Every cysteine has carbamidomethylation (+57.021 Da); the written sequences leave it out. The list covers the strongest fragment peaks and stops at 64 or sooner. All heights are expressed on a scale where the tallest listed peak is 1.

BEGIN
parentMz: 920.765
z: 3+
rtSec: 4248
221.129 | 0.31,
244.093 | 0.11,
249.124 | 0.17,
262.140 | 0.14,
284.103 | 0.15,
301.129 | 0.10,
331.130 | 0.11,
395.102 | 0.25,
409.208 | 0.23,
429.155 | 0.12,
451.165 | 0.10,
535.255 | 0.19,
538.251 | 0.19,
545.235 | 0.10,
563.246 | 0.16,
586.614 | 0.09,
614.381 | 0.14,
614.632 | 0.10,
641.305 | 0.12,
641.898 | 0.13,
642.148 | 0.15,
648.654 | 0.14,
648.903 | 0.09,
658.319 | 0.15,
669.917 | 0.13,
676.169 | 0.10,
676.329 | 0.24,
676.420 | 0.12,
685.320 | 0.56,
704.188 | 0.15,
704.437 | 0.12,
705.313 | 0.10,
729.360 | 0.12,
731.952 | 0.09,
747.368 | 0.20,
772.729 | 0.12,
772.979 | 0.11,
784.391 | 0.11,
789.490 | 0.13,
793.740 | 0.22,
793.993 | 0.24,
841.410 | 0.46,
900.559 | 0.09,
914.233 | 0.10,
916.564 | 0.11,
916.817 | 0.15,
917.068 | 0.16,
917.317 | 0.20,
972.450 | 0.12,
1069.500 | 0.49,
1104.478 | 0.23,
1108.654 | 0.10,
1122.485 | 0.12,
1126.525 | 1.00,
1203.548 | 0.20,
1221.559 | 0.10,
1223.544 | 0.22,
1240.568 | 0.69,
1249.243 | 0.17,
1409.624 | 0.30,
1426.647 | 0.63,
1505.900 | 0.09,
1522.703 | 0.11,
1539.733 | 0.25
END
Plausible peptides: {"TFQDALAGCGTVIWNGPMGVFEFDK": "very high, 99%"}
PTMs: only the fixed ones
Formula: C125H182N30O37S2
Calculated monoisotopic mass: 2759.2724 Da
Share of listed intensity explained: 65%
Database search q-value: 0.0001
Taxon: Synechocystis sp.
Neutral mass: 2759.273 Da
Order not shown by the fragments: T1-F2, Q3-A5, G8-T11, D24-K25
What each peak is: 1126.53 is y10; 1240.57 is y11; 1426.65 is y12; 685.32 is y5; 1069.50 is y9; 841.41 is y7; 221.13 is a2; 1409.62 is y12-NH3; 1539.73 is y13; 676.33 is b6; 1104.48 is b11-H2O; 409.21 is y3; 1223.54 is y11-NH3; 1203.55 is b12-H2O; 747.37 is b7; 538.25 is y4; 535.26 is y9^2; 249.12 is b2; 563.25 is b5; 658.32 is b6-H2O; 262.14 is y2; 972.45 is y8; 729.36 is b7-H2O; 1122.49 is b11; 784.39 is y6; 244.09 is int QD; 1522.70 is y13-NH3; 705.31 is y12-NH3^2; 545.24 is b5-H2O; 1221.56 is b12; 301.13 is int WN

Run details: This one is from Synechocystis sp. PCC 6803 substr. GT-I. Experimental condition: strain: PCC 6803 substrain GT-I; material: cells; medium: BG-11; setting: turbidostat photobioreactor, artificial day-night light regime, 7% CO2. Cleaved with trypsin. MS2 spectra: HCD, acquired on Q Exactive HF.